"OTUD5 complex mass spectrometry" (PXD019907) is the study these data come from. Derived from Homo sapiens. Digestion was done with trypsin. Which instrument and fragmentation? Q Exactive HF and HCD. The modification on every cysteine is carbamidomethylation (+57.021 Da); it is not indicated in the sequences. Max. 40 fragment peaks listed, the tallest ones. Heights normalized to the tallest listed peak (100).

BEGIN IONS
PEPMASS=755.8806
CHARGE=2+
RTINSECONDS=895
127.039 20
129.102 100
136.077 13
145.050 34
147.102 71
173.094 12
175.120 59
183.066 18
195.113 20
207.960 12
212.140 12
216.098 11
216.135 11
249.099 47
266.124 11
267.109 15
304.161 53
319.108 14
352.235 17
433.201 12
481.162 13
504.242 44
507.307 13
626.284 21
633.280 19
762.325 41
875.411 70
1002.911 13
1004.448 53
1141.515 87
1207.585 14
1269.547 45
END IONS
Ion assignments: {"175.120": "y1", "249.099": "int HE-H2O", "266.124": "int QH", "267.109": "int HE", "304.161": "y2", "352.235": "b3-H2O", "433.201": "y3", "504.242": "y4", "507.307": "b4", "626.284": "y10-H2O 2+", "633.280": "y5", "762.325": "y6", "875.411": "y7", "1004.448": "y8", "1141.515": "y9", "1207.585": "b10", "1269.547": "y10"}
Top candidate: KLQHELEEAEER, probability 99%
Modifications: none
Chemical formula: C63H103N19O24
Monoisotopic mass: 1509.7423 Da
Intensity explained: 62%
Stretches of unproven order: K1-L2